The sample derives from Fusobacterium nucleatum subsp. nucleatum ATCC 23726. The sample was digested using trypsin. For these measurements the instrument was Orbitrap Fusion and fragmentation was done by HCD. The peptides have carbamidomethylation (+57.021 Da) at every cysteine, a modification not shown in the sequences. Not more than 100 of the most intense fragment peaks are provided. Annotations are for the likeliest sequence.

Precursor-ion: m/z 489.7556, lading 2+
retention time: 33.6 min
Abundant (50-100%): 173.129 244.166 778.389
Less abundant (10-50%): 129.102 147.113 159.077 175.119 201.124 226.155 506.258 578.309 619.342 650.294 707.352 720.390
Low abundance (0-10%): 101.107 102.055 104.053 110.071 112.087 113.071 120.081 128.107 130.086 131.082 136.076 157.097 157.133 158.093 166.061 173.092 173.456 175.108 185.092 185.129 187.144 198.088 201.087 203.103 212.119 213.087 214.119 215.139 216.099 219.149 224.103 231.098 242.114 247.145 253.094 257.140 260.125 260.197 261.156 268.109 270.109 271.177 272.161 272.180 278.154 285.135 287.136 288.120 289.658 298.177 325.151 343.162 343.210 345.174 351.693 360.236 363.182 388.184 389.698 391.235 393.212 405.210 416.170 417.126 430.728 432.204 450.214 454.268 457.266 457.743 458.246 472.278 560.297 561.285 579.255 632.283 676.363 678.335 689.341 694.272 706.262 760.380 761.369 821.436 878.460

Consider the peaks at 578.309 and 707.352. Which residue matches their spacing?
A gap of 129.043 fits glutamate (E), residue mass 129.043.

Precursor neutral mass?
Result 977.497 Da; calc: (m/z − 1.00728) × 2.

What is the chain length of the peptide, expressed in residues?
A total of 9 residues.

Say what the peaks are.
101.107 → imm K
102.055 → imm E
104.053 → imm M
112.087 → imm R-NH3
129.102 → y(1)-H2O
130.086 → y(1)-NH3
147.113 → y(1)
157.133 → IA-CO internal
173.092 → AE-CO internal
173.129 → a(2)
185.129 → IA internal
201.087 → AE internal
201.124 → b(2)
244.166 → a(3)
270.109 → AES-H2O internal
272.161 → b(3)
288.120 → AES internal
289.658 → y(5)++
343.210 → y(3)-NH3
345.174 → y(6)-H2O++
360.236 → y(3)
389.698 → y(7)++
432.204 → SMGR internal
560.297 → y(5)-H2O
561.285 → y(5)-NH3
578.309 → y(5)
689.341 → y(6)-H2O
707.352 → y(6)
760.380 → y(7)-H2O
761.369 → y(7)-NH3
778.389 → y(7)

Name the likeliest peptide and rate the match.
  SIAESMGRK, confident
Probable second peptide in the scan: TGTTITTER, 2+, precursor 490.26. Ions: b(2) 159.077, y(1) 175.119, b(3) 260.125, y(3) 405.210, y(4) 506.258, y(5) 619.342, y(6) 720.390, y(7) 821.436, y(8) 878.460